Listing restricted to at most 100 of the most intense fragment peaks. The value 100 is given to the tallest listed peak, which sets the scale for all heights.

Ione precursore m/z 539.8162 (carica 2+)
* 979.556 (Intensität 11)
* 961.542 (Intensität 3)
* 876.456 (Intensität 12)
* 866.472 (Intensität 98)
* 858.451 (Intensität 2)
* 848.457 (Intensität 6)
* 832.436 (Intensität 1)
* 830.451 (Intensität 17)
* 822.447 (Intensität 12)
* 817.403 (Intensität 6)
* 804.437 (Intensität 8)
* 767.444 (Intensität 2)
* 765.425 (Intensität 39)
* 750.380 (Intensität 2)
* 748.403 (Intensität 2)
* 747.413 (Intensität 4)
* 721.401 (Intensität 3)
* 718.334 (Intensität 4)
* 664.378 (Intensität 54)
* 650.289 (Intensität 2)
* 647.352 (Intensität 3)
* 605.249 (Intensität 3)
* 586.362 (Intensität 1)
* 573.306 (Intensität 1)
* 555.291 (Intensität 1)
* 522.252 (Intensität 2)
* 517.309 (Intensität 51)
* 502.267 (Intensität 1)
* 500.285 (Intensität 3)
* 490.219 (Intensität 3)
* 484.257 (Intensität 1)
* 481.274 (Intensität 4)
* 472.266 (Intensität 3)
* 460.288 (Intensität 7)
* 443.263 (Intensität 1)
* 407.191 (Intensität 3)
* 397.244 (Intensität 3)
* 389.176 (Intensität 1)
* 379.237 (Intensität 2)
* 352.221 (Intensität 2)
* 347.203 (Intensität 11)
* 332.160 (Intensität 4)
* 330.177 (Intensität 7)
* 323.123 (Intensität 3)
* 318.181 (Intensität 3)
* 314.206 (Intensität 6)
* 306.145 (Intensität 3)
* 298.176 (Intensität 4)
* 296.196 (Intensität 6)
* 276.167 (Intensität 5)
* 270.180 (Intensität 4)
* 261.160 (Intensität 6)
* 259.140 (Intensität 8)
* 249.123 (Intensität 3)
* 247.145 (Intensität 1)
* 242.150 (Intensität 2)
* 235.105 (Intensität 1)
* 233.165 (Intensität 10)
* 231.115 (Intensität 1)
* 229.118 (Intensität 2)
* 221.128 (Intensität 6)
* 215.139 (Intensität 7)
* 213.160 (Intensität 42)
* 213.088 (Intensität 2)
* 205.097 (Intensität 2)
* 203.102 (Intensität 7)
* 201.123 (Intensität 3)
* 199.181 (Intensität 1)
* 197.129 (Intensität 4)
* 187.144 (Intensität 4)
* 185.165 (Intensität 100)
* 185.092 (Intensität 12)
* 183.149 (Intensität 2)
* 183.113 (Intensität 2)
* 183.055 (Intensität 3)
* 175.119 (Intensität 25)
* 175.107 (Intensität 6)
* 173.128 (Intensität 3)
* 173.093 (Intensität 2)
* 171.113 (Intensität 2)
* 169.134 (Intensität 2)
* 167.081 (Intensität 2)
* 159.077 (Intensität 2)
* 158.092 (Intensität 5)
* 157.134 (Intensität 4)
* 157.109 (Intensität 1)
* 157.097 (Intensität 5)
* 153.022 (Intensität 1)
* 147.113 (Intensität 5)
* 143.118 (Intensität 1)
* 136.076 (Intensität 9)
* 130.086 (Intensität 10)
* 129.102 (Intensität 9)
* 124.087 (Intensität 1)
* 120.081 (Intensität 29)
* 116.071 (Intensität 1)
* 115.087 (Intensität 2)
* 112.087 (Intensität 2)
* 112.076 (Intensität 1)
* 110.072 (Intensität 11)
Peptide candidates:
1. VLTTFGLATR | 0.99
Theoretical neutral mass: 1077.6182 Da
Matched intensity: 74%
Backbone bonds with an ion: 9 of 9
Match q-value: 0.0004
Marked peaks: 112.087 [imm(R-NH3)], 120.081 [imm(F)], 143.118 [internal GL-CO], 157.109 [y1-H2O], 158.092 [y1-NH3], 171.113 [internal GL], 173.093 [internal AT], 175.107 [internal TT-CO], 175.119 [y1], 185.092 [internal TT-H2O], 185.165 [a2], 187.144 [internal LT-CO], 197.129 [internal LT-H2O], 203.102 [internal TT], 205.097 [internal FG], 213.160 [b2], 215.139 [internal LT], 221.128 [internal TF-CO], 231.115 [internal TF-H2O], 242.150 [internal GLA], 249.123 [internal TF], 259.140 [y2-NH3], 276.167 [y2], 296.196 [b3-H2O], 306.145 [internal TFG], 314.206 [b3], 318.181 [internal FGL], 330.177 [y3-NH3], 347.203 [y3], 397.244 [b4-H2O], 407.191 [internal TTFG], 443.263 [y4-NH3], 460.288 [y4], 481.274 [y9-H2O^2], 500.285 [y5-NH3], 517.309 [y5], 647.352 [y6-NH3], 664.378 [y6], 747.413 [y7-H2O], 748.403 [y7-NH3], 765.425 [y7], 848.457 [y8-H2O], 866.472 [y8], 961.542 [y9-H2O], 979.556 [y9]

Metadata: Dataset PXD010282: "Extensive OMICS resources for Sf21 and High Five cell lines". Organisms in this study: Spodoptera frugiperda and Trichoplusia ni. The sample: strain: Sf21; material: cells; extract: tryptic peptides, high pH reversed-phase prefractionated; method: MaxQuant Andromeda peak list, HCD FTMS. Peptides were generated by digestion with trypsin. Fragment peaks have been charge-reduced to 1+ wherever their charge could be determined.